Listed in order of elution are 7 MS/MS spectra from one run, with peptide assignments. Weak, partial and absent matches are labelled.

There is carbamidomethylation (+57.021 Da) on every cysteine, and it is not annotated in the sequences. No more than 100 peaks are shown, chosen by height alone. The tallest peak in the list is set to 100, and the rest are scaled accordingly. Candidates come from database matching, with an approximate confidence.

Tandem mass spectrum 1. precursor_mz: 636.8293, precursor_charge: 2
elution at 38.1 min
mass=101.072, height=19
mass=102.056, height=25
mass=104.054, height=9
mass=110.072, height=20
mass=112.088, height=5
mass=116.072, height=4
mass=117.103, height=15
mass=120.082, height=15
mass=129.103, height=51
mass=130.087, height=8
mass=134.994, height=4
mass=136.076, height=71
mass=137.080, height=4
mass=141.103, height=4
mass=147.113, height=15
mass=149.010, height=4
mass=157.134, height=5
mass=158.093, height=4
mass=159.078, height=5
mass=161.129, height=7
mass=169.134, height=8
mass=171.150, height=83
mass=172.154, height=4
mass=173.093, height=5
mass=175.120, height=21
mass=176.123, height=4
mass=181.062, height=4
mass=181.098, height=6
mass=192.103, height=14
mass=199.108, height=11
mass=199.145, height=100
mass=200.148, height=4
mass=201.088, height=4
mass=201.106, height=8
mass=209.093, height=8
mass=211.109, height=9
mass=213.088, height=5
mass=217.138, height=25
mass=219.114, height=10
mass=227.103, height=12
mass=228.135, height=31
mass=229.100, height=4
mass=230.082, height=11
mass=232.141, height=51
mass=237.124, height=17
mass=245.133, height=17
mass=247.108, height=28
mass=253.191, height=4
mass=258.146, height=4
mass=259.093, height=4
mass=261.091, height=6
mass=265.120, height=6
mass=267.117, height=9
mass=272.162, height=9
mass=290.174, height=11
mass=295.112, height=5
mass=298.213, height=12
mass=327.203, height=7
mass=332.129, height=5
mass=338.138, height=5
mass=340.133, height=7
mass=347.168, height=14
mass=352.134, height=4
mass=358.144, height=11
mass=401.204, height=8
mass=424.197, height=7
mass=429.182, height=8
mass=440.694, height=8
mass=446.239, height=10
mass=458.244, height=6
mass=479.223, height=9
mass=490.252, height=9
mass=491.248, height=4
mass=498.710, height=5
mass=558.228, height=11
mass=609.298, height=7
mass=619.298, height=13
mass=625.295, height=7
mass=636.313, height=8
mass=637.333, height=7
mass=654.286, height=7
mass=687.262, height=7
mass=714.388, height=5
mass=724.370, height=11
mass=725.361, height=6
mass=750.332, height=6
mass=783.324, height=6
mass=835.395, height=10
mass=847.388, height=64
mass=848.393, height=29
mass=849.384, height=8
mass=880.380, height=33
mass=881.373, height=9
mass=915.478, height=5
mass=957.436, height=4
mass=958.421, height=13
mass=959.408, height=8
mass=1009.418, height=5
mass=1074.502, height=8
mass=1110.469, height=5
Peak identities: 147.113: y1, 290.174: y2, 490.252: y4, 619.298: y5, 750.332: y6, 847.388: y7, 424.197: y7 2+, 199.145: b2, 298.213: b3, 129.103: y1-H2O, 130.087: y1-NH3, 272.162: y2-H2O, 401.204: y3-H2O, 957.436: y8-H2O, 958.421: y8-NH3, 479.223: y8-H2O 2+, 171.150: a2, 327.203: int(VVQ), 332.129: int(MEA), 340.133: int(PME-H2O), 358.144: int(PME), 429.182: int(PMEA), 558.228: int(PMEAE), 101.072: imm Q, 102.056: imm E, 104.054: imm M, 172.154: a2 iso1, 200.148: b2 iso1, 848.393: y7 iso1
Matches: {"VVVQPMEAEE(me)K": 0.85, "VVVQPMEAE(me)EK": 0.05}

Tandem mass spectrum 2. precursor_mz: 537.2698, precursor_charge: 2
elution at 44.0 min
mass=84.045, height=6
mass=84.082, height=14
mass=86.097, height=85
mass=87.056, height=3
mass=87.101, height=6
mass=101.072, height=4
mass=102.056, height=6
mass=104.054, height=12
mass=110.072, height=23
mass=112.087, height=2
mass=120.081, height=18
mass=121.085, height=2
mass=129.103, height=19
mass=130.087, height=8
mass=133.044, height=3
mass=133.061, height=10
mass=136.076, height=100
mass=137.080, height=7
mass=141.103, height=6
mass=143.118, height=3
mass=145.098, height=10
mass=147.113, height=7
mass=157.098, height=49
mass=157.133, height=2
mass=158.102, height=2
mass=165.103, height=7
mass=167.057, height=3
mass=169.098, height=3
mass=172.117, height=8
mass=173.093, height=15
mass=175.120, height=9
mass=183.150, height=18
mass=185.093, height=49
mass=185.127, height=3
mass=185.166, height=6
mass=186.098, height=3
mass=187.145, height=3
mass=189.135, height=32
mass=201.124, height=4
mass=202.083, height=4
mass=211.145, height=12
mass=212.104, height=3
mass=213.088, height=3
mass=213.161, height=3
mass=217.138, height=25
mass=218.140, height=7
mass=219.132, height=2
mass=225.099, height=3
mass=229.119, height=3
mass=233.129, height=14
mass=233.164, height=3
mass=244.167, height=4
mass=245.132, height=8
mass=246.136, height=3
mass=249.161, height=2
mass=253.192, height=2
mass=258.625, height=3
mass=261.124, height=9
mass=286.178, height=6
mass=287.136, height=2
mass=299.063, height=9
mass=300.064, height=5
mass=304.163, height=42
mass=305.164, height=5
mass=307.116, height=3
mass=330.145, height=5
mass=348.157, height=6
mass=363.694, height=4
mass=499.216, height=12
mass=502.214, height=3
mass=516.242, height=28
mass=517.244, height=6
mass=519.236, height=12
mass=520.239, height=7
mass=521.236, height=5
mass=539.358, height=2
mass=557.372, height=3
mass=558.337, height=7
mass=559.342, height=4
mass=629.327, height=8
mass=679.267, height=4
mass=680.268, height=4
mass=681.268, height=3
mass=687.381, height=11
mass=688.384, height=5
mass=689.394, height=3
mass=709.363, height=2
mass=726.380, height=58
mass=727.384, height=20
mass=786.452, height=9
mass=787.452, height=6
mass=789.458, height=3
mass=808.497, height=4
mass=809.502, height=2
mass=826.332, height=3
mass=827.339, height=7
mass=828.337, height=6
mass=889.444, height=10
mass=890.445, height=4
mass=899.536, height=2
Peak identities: 189.135: y1, 304.163: y2, 516.242: y4, 258.625: y4 2+, 629.327: y5, 726.380: y6, 363.694: y6 2+, 889.444: y7, 185.093: b2, 348.157: b3, 287.136: y2-NH3, 499.216: y4-NH3, 330.145: b3-H2O, 157.098: a2, 183.150: int(PL-CO), 211.145: int(PL), 213.088: int(PD), 233.129: int(PY-CO), 261.124: int(PY), 86.097: imm L/I, 136.076: imm Y, 87.101: imm L/I iso1, 137.080: imm Y iso1, 158.102: a2 iso1, 186.098: b2 iso1, 305.164: y2 iso1, 517.244: y4 iso1, 727.384: y6 iso1, 890.445: y7 iso1
Matches: {"SPYPLPDDR(me)": 0.60, "SPYPLPDD(me)R": 0.30}

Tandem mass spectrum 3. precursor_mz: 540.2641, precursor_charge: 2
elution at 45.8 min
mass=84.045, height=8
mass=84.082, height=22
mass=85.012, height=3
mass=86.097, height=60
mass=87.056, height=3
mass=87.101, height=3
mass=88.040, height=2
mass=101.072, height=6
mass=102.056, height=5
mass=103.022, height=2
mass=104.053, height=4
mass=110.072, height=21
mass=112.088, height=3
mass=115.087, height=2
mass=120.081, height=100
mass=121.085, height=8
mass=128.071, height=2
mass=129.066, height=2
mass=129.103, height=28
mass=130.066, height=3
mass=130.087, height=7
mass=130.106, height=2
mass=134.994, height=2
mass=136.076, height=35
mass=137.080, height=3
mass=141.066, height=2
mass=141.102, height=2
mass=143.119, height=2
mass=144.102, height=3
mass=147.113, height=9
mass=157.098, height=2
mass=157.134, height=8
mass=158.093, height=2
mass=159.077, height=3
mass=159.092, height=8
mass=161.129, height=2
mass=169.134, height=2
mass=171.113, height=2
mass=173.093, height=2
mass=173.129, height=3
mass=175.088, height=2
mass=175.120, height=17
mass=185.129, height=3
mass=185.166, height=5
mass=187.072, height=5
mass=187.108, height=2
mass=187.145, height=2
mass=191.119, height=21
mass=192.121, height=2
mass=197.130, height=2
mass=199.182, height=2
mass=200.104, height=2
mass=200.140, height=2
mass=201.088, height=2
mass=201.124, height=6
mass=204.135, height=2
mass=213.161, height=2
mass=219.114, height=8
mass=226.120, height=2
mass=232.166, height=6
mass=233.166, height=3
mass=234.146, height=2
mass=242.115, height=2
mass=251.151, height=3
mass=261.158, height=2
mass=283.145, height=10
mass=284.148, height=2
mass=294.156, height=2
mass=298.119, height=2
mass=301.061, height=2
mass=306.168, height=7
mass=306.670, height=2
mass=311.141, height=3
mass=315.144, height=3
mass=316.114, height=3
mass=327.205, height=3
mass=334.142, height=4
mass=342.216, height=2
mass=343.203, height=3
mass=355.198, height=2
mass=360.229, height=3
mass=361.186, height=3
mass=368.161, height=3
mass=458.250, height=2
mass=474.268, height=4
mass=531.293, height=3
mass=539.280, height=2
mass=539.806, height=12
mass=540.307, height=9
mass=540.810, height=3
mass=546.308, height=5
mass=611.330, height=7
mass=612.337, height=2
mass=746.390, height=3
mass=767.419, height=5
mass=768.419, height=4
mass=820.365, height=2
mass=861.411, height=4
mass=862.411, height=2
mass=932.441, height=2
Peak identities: -
Matches: unassigned

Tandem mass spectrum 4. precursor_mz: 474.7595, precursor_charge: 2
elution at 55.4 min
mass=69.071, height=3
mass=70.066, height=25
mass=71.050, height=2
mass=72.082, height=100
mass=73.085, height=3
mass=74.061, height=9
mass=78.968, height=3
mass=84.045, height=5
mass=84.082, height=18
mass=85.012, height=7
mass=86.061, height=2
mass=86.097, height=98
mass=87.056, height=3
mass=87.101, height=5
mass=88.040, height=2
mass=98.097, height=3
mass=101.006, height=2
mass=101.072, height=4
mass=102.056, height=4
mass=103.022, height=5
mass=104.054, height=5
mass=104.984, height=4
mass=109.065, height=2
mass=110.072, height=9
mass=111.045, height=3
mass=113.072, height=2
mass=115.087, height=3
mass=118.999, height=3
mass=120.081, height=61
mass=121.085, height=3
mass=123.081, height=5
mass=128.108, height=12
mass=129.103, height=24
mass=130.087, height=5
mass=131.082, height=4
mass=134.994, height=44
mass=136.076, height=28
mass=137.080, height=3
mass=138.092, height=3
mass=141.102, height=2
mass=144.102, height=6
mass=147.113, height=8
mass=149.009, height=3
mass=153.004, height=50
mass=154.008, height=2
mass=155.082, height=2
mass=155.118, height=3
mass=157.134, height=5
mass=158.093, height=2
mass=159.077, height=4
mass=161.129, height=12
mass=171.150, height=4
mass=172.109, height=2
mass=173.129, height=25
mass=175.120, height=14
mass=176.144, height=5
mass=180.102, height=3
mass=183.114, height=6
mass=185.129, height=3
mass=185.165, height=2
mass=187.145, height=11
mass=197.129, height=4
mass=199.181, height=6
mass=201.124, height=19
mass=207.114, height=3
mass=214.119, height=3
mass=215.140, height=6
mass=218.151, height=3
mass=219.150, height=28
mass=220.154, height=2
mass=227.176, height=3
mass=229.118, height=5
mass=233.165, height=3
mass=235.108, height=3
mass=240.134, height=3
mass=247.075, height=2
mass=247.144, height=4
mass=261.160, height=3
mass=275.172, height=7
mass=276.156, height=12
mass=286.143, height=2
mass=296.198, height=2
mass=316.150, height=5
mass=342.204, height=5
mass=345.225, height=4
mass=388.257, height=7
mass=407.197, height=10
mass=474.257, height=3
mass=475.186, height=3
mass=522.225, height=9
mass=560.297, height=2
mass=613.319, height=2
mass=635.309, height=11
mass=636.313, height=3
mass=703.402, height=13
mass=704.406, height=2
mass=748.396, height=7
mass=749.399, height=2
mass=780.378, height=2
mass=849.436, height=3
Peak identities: -
Matches: no reliable match

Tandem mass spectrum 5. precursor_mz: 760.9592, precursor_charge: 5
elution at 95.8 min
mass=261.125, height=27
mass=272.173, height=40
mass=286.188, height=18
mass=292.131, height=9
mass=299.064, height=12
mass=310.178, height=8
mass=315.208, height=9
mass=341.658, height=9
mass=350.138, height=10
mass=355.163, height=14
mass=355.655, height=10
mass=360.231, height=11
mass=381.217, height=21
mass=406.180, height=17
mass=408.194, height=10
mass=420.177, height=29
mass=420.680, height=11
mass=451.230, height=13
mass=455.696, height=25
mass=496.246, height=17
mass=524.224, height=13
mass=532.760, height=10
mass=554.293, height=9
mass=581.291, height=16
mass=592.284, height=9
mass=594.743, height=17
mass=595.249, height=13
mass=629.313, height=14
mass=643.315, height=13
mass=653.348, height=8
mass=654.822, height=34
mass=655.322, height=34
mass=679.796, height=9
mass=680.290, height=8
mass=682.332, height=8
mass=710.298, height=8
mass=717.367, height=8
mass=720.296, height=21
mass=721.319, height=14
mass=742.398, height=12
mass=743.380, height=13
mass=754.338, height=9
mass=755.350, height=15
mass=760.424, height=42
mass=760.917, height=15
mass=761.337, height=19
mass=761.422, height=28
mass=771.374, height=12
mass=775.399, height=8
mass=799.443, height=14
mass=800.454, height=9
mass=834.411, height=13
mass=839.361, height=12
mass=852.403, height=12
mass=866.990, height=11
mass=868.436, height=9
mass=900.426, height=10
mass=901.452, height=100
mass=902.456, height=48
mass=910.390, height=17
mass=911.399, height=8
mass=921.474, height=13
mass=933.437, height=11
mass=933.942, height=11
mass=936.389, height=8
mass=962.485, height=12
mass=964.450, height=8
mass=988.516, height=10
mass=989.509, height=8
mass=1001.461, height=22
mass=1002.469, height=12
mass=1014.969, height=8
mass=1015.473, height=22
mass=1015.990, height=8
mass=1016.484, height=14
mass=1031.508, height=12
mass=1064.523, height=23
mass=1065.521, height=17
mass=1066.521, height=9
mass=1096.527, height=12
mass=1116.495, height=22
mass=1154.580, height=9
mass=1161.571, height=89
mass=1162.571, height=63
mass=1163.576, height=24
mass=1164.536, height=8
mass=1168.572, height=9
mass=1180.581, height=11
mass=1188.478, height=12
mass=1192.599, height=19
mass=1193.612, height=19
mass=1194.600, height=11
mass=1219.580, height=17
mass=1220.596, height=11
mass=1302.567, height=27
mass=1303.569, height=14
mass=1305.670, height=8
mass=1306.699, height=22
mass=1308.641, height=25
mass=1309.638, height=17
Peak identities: 381.217: y3, 496.246: y4, 643.315: y5, 771.374: y6, 900.426: y7, 1001.461: y8, 1116.495: y9, 1302.567: y10, 1096.527: y18 2+, 524.224: b4, 710.298: b5, 355.655: b5 2+, 839.361: b6, 420.177: b6 2+, 910.390: b7, 455.696: b7 2+, 1188.478: b9, 594.743: b9 2+, 679.796: b11 2+, 933.437: b16 2+, 1014.969: b17 2+, 754.338: y6-NH3, 350.138: int(AYD), 420.680: b6 2+ iso1, 595.249: b9 2+ iso1, 911.399: b7 iso1, 933.942: b16 2+ iso1, 1002.469: y8 iso1, 1015.473: b17 2+ iso1, 1303.569: y10 iso1
Matches: {"DHRDWEAYDIGLHGTVYQVNKWDTEQFDFSK isolated at M+1": 0.99}

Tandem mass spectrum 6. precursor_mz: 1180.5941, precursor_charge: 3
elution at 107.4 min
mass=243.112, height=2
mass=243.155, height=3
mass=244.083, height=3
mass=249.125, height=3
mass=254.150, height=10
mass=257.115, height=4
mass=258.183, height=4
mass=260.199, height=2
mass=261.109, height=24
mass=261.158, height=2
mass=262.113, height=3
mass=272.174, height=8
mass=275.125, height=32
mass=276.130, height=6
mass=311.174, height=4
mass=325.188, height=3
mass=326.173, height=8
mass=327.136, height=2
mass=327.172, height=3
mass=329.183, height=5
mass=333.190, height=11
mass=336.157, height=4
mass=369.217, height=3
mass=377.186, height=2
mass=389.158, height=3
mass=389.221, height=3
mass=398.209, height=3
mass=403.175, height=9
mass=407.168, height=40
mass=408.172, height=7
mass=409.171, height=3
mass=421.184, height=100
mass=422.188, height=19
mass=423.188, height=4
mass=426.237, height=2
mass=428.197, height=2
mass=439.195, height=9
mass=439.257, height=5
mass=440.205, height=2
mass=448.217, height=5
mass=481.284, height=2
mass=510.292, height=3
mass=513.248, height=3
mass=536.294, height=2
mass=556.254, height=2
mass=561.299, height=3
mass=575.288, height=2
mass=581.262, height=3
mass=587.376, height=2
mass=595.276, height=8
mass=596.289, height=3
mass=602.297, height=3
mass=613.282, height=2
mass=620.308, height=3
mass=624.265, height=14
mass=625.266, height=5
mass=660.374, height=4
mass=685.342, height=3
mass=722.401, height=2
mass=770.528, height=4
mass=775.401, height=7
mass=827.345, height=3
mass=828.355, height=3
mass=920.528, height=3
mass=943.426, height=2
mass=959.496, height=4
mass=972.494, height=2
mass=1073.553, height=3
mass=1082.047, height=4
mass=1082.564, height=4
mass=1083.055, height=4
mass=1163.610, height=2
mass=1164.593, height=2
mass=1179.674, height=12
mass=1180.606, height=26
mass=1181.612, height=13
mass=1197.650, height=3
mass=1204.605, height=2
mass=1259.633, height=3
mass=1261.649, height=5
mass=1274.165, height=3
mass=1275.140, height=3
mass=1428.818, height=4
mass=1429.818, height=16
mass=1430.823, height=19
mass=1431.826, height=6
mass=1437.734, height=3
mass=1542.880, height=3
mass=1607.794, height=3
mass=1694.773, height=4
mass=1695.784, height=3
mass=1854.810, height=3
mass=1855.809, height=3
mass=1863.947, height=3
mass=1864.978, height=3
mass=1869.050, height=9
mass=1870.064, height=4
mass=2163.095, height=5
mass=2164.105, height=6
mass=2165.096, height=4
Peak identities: 260.199: y2, 587.376: y5, 1437.734: y12, 1863.947: y18, 2163.095: y21, 1082.047: y21 2+, 1274.165: y25 2+, 620.308: b7, 959.496: y19-NH3 2+, 1073.553: y21-NH3 2+, 602.297: b7-H2O, 2164.105: y21 iso1, 2165.096: y21 iso2
Matches: {"FGVSASAVAAMPVGMPMAGAGAAVEEEKTSFDVILK isolated at M+1": 0.60}

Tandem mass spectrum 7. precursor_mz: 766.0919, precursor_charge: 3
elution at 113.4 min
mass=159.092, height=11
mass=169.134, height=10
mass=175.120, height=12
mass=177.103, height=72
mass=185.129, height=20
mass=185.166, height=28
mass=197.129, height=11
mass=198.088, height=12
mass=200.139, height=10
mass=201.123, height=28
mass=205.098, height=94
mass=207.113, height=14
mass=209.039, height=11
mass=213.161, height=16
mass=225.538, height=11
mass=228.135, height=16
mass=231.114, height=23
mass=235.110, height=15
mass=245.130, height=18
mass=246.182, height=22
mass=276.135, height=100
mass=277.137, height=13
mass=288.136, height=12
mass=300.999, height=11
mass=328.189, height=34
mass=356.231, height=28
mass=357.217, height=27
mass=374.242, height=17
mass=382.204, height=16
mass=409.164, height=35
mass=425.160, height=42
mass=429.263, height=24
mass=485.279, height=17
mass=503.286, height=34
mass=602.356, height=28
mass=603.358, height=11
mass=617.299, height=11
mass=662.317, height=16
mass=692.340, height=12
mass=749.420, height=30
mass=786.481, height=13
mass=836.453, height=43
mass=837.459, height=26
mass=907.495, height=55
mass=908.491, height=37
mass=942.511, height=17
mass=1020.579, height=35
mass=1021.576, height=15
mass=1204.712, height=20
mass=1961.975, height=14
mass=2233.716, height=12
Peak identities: 246.182: y2, 374.242: y3, 503.286: y4, 602.356: y5, 749.420: y6, 836.453: y7, 907.495: y8, 1020.579: y9, 1204.712: y11, 205.098: b2, 276.135: b3, 356.231: y3-H2O, 357.217: y3-NH3, 485.279: y4-H2O, 942.511: b11-H2O, 177.103: a2, 185.129: int(AI), 200.139: int(QV-CO), 207.113: int(SF-CO), 228.135: int(QV), 235.110: int(SF), 277.137: b3 iso1, 603.358: y5 iso1, 837.459: y7 iso1, 908.491: y8 iso1, 1021.576: y9 iso1
Matches: {"GFAIGSAALTAMALIASFVEQVK isolated at M+1": 0.99}

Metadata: The study covers Candidatus Kuenenia stuttgartensis and Candidatus Brocadia sapporoensis. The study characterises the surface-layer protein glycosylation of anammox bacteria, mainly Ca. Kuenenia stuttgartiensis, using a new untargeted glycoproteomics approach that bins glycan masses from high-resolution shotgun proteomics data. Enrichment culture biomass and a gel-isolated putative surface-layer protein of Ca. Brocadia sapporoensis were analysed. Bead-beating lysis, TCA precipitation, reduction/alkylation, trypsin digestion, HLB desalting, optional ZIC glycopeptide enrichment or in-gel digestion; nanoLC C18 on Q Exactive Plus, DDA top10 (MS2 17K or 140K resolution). Recorded for this sample: material: enrichment culture biomass. The digesting enzyme was trypsin. For these spectra the fragmentation method was HCD.